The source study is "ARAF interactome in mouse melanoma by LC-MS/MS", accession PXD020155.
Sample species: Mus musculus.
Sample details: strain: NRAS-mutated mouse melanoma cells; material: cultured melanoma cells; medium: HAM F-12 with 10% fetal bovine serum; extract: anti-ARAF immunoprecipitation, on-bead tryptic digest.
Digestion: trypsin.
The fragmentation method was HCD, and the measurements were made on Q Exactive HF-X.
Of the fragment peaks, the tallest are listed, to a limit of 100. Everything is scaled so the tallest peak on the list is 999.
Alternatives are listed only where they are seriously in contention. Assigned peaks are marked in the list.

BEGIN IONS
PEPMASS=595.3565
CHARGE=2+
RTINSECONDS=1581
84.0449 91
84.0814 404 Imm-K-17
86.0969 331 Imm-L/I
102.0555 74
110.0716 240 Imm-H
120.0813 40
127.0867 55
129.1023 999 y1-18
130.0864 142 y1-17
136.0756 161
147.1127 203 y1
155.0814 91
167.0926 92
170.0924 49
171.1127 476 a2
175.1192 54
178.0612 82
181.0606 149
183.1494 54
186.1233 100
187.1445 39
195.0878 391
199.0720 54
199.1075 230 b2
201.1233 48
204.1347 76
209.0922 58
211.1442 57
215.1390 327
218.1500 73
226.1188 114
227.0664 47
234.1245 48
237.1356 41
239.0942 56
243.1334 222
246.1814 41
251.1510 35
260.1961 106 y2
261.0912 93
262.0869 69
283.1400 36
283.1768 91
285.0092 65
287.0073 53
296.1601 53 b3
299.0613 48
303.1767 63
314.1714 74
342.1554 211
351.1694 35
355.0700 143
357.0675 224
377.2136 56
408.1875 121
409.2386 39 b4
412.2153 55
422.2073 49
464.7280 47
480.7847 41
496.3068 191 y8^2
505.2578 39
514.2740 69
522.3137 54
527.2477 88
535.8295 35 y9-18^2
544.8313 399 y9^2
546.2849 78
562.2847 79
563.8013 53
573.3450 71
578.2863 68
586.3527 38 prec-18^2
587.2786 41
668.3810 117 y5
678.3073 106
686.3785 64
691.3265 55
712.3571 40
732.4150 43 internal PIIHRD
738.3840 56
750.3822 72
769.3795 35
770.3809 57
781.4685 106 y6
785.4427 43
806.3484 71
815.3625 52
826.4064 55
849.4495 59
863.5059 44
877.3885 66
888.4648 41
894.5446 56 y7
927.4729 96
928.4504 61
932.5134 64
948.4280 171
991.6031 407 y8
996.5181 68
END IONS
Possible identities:
  TPPIIHRDLK - secure
Mods: none
Chemical formula: C54H92N16O14
Intensity explained: 42%
Bond coverage: 7 of 9
Stretches of unproven order: H6-D8
Another precursor seems to contribute: GHFVTQVAM[Oxidation]GK, 2+, precursor 595.80. Ions: b2 195.0878, y2 204.1347, b3 342.1554, y3 351.1694, y4 422.2073, y7 750.3822, y8 849.4495, y9 996.5181